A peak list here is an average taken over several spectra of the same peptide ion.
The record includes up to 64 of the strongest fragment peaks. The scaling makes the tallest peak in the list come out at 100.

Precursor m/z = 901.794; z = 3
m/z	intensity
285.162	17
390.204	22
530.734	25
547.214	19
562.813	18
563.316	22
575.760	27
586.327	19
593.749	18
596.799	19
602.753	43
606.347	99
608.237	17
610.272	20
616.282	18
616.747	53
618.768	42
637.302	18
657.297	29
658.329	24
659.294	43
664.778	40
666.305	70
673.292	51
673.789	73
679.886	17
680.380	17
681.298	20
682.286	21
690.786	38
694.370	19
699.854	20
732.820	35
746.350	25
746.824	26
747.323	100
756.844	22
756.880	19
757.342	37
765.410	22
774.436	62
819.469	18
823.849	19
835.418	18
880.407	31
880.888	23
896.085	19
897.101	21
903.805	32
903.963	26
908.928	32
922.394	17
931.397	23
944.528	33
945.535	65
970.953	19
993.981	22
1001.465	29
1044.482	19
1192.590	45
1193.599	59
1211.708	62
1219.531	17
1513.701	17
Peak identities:
mz,ion
390.204,y4
774.436,y8
944.528,y10 +GL
1211.708,y13 +PGI
606.347,y13++
679.886,y14++ +F
637.302,b6
922.394,b9 +GNN
616.747,b11++ +M[+15.9949]Y
673.292,b12++ +L
746.824,b13++ +F
823.849,b15++ +PG
880.407,b16++ +I
908.928,b17++ +G
993.981,b19++ +LG
1044.482,b20++ +T
285.162,y3-H2O
608.237,b11-NH3++
664.778,b12-NH3++
1192.590,b23-NH3++
896.085,parent-NH3+++
673.789,b12++ iso1
680.380,y14++ iso1
Best hit: IGHSNQGNNM[+15.9949]YLFPGIGLGTLLSGAR
Assignment confidence: highly likely
Formula: C118H187N35O36S | Intensity explained: 40% | Bonds covered: 12 of 25

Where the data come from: Taxonomy: Zea mays. Fragmented by CID.